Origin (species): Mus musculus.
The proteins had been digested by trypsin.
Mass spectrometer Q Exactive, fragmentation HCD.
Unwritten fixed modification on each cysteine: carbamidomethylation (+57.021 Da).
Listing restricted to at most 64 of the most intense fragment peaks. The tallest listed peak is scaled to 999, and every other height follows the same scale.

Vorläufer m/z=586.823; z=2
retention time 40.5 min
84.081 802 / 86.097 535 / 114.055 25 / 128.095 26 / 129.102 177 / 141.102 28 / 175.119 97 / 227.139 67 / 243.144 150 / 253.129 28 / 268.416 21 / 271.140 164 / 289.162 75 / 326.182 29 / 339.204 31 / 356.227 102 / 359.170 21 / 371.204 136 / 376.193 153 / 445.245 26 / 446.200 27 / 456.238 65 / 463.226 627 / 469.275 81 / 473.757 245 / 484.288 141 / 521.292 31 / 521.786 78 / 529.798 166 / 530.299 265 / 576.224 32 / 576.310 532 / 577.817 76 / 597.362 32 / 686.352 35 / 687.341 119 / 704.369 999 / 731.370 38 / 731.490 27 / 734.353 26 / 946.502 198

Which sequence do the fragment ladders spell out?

The 2+ precursor ion, m/z 586.823, has neutral mass 1171.631 Da.

Starting from water plus a proton (19.018), the y series reads from the C-terminus:
y1 175.119: +156.101 = R
y2 289.162: +114.043 = N
y3 376.193: +87.031 = S
y4 463.226: +87.033 = S
y5 576.310: +113.084 = L/I
y6 704.369: +128.059 = Q
y(n) 946.502: +242.133 = a gap that fits E + L/I, or K + N (order open)
Delta mass, final y ion to intact peptide (MH+): 226.14 = residues left unassigned

b fragments, read from the N-terminus, starting with one proton (1.007):
b1 114.055: +113.048 = A with the terminal +42.01
b2 227.139: +113.084 = L/I
b(n) 469.275: +242.136 = a gap that fits E + L/I, or K + N (order open)

What the steps support is (ac)-AL[242.136]QLSSNR; they leave the rest open. L stands for leucine or isoleucine, which have the same mass.

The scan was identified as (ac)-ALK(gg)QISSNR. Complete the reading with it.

K(gg) accounts for the 242.136 gap (calc. 242.138).
Peptide mass: 1171.631 Da (calculated).

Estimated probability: 0.99
Peak identities:
y6+: 704.369
y4+: 463.226
L/I immonium: 86.097
y5+: 576.310
y8++: 530.299
y7++: 473.757
y7+: 946.502
y3+: 376.193
internal LK(gg)Q: 484.288
internal K(gg)Q: 371.204
y6-NH3+: 687.341
internal LK(gg): 356.227
y1+: 175.119
b3+: 469.275
y8-NH3++: 521.786
prec-H2O++: 577.817
y2+: 289.162
b2+: 227.139
y6-H2O+: 686.352
y8-H2O++: 521.292
y4-NH3+: 446.200
b1+: 114.055
y3-NH3+: 359.170